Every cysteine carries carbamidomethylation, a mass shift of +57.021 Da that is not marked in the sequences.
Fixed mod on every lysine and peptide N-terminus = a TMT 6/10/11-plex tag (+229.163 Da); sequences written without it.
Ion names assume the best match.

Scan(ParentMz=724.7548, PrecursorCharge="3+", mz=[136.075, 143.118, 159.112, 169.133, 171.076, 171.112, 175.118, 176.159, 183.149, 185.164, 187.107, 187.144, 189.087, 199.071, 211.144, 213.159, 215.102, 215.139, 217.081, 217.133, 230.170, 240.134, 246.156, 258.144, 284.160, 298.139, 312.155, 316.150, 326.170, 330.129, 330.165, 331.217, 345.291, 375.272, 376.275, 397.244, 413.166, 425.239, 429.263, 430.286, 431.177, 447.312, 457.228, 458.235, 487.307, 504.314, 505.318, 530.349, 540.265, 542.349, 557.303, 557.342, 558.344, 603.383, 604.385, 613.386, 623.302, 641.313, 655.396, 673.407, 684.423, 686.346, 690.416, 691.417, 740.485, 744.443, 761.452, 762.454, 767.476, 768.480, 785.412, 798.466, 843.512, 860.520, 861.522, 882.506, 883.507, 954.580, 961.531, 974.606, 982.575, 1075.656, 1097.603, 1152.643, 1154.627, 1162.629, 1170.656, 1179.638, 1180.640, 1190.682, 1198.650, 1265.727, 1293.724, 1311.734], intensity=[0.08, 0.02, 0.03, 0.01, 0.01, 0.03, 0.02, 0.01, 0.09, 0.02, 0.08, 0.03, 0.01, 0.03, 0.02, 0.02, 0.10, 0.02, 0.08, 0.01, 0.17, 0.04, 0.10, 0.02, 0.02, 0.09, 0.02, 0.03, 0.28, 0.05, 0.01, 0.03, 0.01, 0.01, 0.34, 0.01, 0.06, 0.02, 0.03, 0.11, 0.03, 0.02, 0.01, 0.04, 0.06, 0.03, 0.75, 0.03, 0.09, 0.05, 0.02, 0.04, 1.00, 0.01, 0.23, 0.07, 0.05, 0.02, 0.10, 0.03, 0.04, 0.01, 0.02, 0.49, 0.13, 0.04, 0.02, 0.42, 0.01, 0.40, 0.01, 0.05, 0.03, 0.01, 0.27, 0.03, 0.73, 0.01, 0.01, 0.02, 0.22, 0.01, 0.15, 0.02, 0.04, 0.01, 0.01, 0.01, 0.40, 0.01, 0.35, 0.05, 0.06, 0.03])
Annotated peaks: 376.275 (y(1) +K), 505.318 (y(2) +E), 604.385 (y(3) +V), 691.417 (y(4) +S), 762.454 (y(5) +A), 861.522 (y(6) +V), 974.606 (y(7) +I), 1075.656 (y(8) +T), 1190.682 (y(9) +D), 331.217 (b(1) +T), 430.286 (b(2) +V), 558.344 (b(3) +Q), 655.396 (b(4) +P), 768.480 (b(5) +I), 883.507 (b(6) +D), 982.575 (b(7) +V), 1097.603 (b(8) +D), 1198.650 (b(9) +T), 1311.734 (b(10) +I), 487.307 (y(2)-H2O), 673.407 (y(4)-H2O), 744.443 (y(5)-H2O), 843.512 (y(6)-H2O), 1180.640 (b(9)-H2O), 1293.724 (b(10)-H2O), 530.349 (a(3)), 740.485 (a(5)), 954.580 (a(7)), 1170.656 (a(9)), 143.118 (int(VA-CO)), 159.112 (int(SV-CO)), 171.112 (int(VA)), 183.149 (int(PI-CO)), 185.164 (int(IV-CO)), 187.107 (int(SV)), 187.144 (int(TI-CO)), 189.087 (int(DT-CO)), 199.071 (int(DT-H2O)), 211.144 (int(PI)), 213.159 (int(IV)), 215.102 (int(DV)), 215.139 (int(TI)), 217.081 (int(DT)), 240.134 (int(VAS-H2O)), 258.144 (int(VAS)), 298.139 (int(VDT-H2O)), 312.155 (int(DTI-H2O)), 316.150 (int(VDT)), 326.170 (int(PID)), 330.129 (int(DVD)), 330.165 (int(DTI)), 425.239 (int(PIDV)), 431.177 (int(DVDT)), 540.265 (int(PIDVD)), 641.313 (int(PIDVDT)), 230.170 (tag ion)
Suggested sequence: TVQPIDVDTIVASVEK (0.99)
Chemical formula: C91[13C]8H168N20[15N]2O31
Monoisotopic mass: 2171.2455 Da
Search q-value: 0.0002
Residues the ladder does not order: none

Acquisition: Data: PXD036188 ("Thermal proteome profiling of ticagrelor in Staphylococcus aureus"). The material is from Staphylococcus aureus. Experimental condition: tmt mix: ticagrelor doses and temperatures (2D thermal proteome profiling). The peptides result from digestion with trypsin. Instrument | Q Exactive.